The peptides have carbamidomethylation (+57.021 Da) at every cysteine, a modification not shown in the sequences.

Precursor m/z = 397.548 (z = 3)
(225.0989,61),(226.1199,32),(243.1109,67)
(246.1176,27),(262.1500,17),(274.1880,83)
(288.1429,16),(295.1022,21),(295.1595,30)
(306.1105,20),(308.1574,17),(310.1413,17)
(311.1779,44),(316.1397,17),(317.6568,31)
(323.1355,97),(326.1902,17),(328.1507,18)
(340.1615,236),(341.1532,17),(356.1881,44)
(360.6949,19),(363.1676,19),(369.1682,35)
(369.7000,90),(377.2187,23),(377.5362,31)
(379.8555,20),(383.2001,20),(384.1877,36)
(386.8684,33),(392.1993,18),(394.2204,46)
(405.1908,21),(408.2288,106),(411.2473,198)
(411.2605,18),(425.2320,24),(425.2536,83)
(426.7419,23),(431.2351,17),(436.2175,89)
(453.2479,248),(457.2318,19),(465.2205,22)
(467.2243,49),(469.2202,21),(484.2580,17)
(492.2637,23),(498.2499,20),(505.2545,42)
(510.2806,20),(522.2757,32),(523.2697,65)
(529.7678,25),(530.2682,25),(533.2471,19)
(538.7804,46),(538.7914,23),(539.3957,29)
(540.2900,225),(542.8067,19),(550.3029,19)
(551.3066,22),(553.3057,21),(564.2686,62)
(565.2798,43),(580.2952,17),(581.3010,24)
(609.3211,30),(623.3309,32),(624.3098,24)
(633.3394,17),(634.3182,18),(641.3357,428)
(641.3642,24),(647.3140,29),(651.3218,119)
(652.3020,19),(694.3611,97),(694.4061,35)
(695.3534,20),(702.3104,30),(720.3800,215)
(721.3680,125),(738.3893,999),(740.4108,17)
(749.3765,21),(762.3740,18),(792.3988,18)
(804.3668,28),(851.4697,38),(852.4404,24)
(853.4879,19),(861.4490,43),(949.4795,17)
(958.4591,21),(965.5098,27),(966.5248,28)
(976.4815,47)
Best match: PQNIPTEHVR (0.99)
Share of listed intensity explained: 65%
Bonds covered: 7 of 9
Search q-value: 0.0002
Interpreted peaks: y6 (738.3893), y5 (641.3357), b4 (453.2479), b3 (340.1615), y4 (540.2900), y6-H2O (720.3800), y3 (411.2473), y6-NH3 (721.3680), b3-NH3 (323.1355), y6++ (369.7000), b4-NH3 (436.2175), a4 (425.2536), y2 (274.1880), int. QN (243.1109), y4-NH3 (523.2697), int. TEHV (467.2243), y9-NH3++ (538.7804), y3-NH3 (394.2204), y7 (851.4697), b2 (226.1199), y5-H2O (623.3309), y4-H2O (522.2757), y8 (965.5098), y5-NH3 (624.3098), y6-H2O++ (360.6949), b5 (550.3029), b7-H2O (762.3740), int. PTE (328.1507), b6-NH3 (634.3182), int. PTE-H2O (310.1413), b6-H2O (633.3394)

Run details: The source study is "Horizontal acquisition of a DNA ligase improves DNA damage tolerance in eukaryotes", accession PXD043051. The sample comes from Adineta vaga. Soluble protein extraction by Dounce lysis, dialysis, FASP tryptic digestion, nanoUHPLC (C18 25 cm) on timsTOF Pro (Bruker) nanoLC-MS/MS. Sample conditions: material: whole animal soluble protein extract. The proteins were cleaved with trypsin. Note that the instrument was timsTOF Pro.